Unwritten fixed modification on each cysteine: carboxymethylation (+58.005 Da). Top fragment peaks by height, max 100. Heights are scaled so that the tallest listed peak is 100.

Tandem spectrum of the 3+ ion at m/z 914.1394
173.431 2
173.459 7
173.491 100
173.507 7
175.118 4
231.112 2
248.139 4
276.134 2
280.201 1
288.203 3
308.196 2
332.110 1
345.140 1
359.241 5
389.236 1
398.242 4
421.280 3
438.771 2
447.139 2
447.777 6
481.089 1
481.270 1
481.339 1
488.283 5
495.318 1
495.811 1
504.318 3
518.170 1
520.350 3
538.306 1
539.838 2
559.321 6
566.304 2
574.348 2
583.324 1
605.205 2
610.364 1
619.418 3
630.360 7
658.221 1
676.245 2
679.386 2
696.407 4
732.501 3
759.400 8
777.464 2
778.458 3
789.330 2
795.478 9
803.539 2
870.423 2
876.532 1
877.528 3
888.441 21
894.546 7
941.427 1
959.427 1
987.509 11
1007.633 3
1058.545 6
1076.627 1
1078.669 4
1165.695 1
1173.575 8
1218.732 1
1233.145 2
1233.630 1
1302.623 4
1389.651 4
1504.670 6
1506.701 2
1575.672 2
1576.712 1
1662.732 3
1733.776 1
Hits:
* QFPPILVVLASADSEDAVEEAAEALR | 99%
Formula: C121H194N30O42
Calculated mass: 2739.3967 Da
Order not shown by the fragments: Q1-F2, P3-I5
Peak annotations: 175.118 (y(1)), 248.139 (a(2)), 276.134 (b(2)), 288.203 (y(2)), 308.196 (internal PPI), 332.110 (internal DSE), 345.140 (internal ASAD), 359.241 (y(3)), 421.280 (internal PPIL), 447.139 (internal DSED), 488.283 (y(4)), 520.350 (internal PPILV), 559.321 (y(5)), 566.304 (b(5)-NH3), 583.324 (b(5)), 619.418 (internal PPILVV), 630.360 (y(6)), 679.386 (b(6)-NH3), 696.407 (b(6)), 759.400 (y(7)), 777.464 (b(7)-H2O), 778.458 (b(7)-NH3), 795.478 (b(7)), 870.423 (y(8)-H2O), 876.532 (b(8)-H2O), 877.528 (b(8)-NH3), 888.441 (y(8)), 894.546 (b(8)), 987.509 (y(9)), 1007.633 (b(9)), 1058.545 (y(10)), 1078.669 (b(10)), 1165.695 (b(11)), 1173.575 (y(11)), 1218.732 (b(12)-H2O), 1233.145 (y(24)(2+)), 1302.623 (y(12)), 1389.651 (y(13)), 1504.670 (y(14)), 1662.732 (y(16)), 1733.776 (y(17))

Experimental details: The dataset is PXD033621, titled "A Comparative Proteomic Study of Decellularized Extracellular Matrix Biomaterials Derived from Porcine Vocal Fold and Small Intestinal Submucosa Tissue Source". Organism of origin: Sus scrofa. Experimental condition: material: small intestinal submucosa; treatment: decellularized (commercial). The enzyme used for digestion was trypsin. The spectra were recorded on Orbitrap Fusion.